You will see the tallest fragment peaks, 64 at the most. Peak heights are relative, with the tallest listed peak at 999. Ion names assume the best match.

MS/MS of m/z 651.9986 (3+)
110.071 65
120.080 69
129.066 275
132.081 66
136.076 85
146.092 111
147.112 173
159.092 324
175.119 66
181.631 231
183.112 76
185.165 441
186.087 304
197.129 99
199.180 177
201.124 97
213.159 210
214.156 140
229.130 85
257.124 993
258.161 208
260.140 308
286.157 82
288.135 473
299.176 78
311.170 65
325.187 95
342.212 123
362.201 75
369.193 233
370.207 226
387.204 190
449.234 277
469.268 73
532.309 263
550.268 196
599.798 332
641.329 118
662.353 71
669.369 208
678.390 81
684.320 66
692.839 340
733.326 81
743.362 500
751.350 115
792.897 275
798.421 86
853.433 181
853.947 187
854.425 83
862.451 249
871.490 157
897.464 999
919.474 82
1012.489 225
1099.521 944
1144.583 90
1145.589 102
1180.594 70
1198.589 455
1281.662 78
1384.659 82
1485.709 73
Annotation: 147.112 y1, 532.309 y5, 669.369 y6, 897.464 y8, 449.234 y8++, 1012.489 y9, 1099.521 y10, 550.268 y10++, 1198.589 y11, 599.798 y11++, 1384.659 y12, 692.839 y12++, 1485.709 y13, 743.362 y13++, 792.897 y14++, 129.066 b2, 257.124 b3, 370.207 b4, 684.320 y12-NH3++, 229.130 a3, 342.212 a4, 183.112 int(VT-H2O), 185.165 int(IV-CO), 186.087 int(GQ), 201.124 int(VT), 213.159 int(IV), 258.161 int(WV-CO), 260.140 int(TW-CO), 286.157 int(WV), 288.135 int(TW), 369.193 int(VTW-H2O), 387.204 int(VTW), 110.071 immonium H, 159.092 immonium W
Suggested sequence: AGQIVTWVSDPMHGNTIK, probability 0.99
Modified residues: none
Chemical formula: C86H136N24O26S
Calculated mass: 1952.9778 Da
Bond coverage: 12 of 17

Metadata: This one is from Arabidopsis thaliana. For digestion, trypsin was used. Mass spectrometer: Orbitrap Fusion. Fragmentation method: HCD.